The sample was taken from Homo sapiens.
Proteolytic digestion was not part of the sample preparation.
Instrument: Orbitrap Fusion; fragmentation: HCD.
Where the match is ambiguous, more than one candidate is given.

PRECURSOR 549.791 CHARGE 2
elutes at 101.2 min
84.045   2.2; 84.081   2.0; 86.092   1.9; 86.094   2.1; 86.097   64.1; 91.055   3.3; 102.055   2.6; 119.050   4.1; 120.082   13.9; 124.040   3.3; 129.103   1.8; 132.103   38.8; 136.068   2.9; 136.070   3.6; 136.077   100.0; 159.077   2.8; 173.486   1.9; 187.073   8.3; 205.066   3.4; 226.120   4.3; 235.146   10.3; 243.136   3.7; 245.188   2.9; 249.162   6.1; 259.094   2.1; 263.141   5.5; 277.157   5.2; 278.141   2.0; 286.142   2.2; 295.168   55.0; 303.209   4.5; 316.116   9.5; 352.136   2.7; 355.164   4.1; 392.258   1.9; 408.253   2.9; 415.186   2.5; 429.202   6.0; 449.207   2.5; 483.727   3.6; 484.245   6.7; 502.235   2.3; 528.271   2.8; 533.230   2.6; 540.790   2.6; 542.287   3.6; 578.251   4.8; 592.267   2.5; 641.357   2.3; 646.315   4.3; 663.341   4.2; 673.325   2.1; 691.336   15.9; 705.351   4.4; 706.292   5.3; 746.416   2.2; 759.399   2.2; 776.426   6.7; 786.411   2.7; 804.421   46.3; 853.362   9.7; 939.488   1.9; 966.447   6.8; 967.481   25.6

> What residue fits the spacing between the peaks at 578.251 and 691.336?
It works out to 113.085, which fits leucine or isoleucine (L/I) (residue mass 113.084).

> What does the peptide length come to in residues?
The peptide has 9 residues.

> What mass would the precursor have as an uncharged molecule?
1097.567 Da; that is (m/z − 1.00728) times 2.

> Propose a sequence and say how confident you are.
YVGEELIYL
Certainty: very strong

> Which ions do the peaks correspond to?
- y1, 132.103
- y2, 295.168
- y3, 408.253
- b2, 263.141
- b4, 449.207
- b5, 578.251
- b6, 691.336
- b7, 804.421
- b8, 967.481
- y2-H2O, 277.157
- b6-H2O, 673.325
- b7-H2O, 786.411
- a2, 235.146
- a6, 663.341
- a7, 776.426
- a8, 939.488
- prec-H2O^2, 540.790
- int. GE-CO, 159.077
- int. GE, 187.073
- int. EL, 243.136
- int. EE, 259.094
- int. VGE, 286.142
- int. GEE, 316.116
- int. VGEE, 415.186
- int. GEEL, 429.202
- E-H2O immonium, 84.045
- L/I immonium, 86.097
- E immonium, 102.055
- Y immonium, 136.077
Further peaks fit a co-eluting peptide: GM(ox)FPQEFII, 2+, precursor 549.27. Ions: b2 205.066, y2 245.188, b3 352.136, y3 392.258, b6 706.292, y6 746.416, b7 853.362, b8 966.447